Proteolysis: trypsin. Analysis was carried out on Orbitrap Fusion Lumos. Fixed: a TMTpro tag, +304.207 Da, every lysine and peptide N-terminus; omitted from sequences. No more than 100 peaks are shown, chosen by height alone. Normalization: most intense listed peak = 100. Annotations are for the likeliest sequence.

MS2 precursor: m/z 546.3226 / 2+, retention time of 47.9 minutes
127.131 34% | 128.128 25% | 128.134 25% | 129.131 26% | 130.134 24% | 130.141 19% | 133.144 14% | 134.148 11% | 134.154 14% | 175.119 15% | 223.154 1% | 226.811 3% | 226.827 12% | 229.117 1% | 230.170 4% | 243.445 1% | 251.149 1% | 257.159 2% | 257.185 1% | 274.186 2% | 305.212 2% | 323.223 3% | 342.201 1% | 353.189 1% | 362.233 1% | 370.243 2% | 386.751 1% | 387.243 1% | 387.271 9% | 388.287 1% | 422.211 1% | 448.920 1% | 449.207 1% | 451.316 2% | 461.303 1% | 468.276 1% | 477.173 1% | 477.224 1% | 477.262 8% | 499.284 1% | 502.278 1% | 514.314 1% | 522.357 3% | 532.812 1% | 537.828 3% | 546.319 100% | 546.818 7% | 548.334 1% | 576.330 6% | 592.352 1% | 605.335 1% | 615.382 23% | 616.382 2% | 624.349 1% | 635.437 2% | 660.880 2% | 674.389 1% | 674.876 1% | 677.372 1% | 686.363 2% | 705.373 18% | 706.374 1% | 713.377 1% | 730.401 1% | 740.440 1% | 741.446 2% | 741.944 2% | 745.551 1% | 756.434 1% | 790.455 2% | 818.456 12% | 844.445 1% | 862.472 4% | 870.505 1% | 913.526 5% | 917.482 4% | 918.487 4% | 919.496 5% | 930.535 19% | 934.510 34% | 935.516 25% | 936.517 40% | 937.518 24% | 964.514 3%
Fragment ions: y1 = 175.119, y2 = 274.186, y3 = 387.271, y5 = 615.382, b1 = 362.233, b2 = 477.262, b3 = 576.330, b4 = 705.373, b5 = 818.456, y2-NH3 = 257.159, y3-NH3 = 370.243, y4-NH3 = 499.284, y6-NH3 = 713.377, a3 = 548.334, precursor(2+) = 546.319, VEL internal = 342.201, tag ion = 305.212, reporter ion = 127.131, reporter ion = 128.128, reporter ion = 128.134, reporter ion = 129.131, reporter ion = 130.134, reporter ion = 130.141, reporter ion = 133.144, reporter ion = 134.148, reporter ion = 134.154, precursor(2+) 13C = 546.818, y5 13C = 616.382, b4 13C = 706.374
Candidate sequences:
- GDVELVR 98%
Mods: only the fixed ones
Formula: C41[13C]7H83N11[15N]2O15
Mass error: -0.1 ppm
Explained intensity: 63%
Bond coverage: 6 of 6
Order not fixed by the main ion series: none